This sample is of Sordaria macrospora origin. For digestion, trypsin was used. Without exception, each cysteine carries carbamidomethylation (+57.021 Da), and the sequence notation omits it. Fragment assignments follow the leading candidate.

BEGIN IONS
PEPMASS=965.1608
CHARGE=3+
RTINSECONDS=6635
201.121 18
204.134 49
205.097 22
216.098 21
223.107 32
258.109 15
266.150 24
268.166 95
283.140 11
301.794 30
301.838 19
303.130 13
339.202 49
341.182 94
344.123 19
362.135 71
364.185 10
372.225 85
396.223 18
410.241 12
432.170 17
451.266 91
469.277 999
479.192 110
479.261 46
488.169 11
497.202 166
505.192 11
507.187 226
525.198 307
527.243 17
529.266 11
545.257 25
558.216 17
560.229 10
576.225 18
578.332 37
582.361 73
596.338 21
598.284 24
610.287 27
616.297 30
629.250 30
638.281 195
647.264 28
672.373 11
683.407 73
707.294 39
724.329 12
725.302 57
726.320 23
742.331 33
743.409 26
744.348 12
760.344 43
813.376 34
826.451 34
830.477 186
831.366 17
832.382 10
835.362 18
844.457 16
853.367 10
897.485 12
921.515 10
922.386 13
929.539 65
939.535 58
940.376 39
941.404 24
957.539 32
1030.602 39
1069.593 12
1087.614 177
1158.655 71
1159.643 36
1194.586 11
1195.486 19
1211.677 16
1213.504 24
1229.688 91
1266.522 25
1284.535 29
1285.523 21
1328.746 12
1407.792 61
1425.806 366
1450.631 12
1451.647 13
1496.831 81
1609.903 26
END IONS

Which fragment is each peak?
- y2 +GK, 204.134
- y4 +PA, 372.225
- y5 +P, 469.277
- y6 +L, 582.361
- y7 +T, 683.407
- y8 +F, 830.477
- y9 +V, 929.539
- y10 +T, 1030.602
- y11 +G, 1087.614
- y12 +A, 1158.655
- y13 +A, 1229.688
- y14 +V, 1328.746
- y15 +P, 1425.806
- y16 +A, 1496.831
- b3 +[Gln->pyro-Glu]-QYS, 362.135
- b4 +Y, 525.198
- b5 +L, 638.281
- b7 +SQ, 853.367
- b11, 1213.504
- b12 +A, 1284.535
- y11-H2O, 1069.593
- y13-H2O, 1211.677
- y15-H2O, 1407.792
- b3-H2O, 344.123
- b4-H2O, 507.187
- b6-H2O, 707.294
- b7-H2O, 835.362
- b8-H2O, 922.386
- b11-H2O, 1195.486
- b12-H2O, 1266.522
- b14-H2O, 1450.631
- b14-NH3, 1451.647
- a4, 497.202
- a5, 610.287
- internal LS, 201.121
- internal SQ, 216.098
- internal DAA, 258.109
- internal PPA, 266.150
- internal APV, 268.166
- internal SQS, 303.130
- internal APVA, 339.202
- internal SYL, 364.185
- internal PVAAG, 396.223

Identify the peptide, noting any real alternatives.
[Gln->pyro-Glu]-QYSYLSQSSDAALAPVAAGTVFTLPPAGK (confidence 0.99)

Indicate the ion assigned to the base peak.
The signal at m/z 469.277 is annotated y5: the last 5 residues (PPAGK), charge 1+.

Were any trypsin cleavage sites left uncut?
Count: 0.

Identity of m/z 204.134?
Ion y2 is the peak at m/z 204.134: the last 2 residues (GK), charge 1+.